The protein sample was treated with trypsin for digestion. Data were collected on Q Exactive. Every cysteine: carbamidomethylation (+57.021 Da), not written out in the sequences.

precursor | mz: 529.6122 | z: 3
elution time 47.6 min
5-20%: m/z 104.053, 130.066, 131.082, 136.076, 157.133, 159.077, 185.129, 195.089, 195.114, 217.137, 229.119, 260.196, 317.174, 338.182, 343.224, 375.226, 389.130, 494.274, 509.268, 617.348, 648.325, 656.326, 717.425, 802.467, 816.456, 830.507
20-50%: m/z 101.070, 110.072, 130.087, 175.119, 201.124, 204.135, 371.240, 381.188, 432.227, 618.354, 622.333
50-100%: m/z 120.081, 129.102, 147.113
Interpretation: HGSVIQFAVSGEDIK (very high, 99%)
Modifications: none | Theoretical neutral mass: 1585.8100 Da | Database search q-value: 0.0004 | Protein: Uncharacterized protein (FUT82_10540, A0A0B7GX27) | Protein positions: 294-308
Fragment ions: 101.070 (immonium Q), 110.072 (immonium H), 120.081 (immonium F), 129.102 (y1-18), 130.087 (y1-17), 147.113 (y1), 195.089 (b2), 260.196 (y2), 375.226 (y3), 381.188 (b4), 389.130 (int. SGED), 494.274 (b5), 622.333 (b6), 648.325 (y6)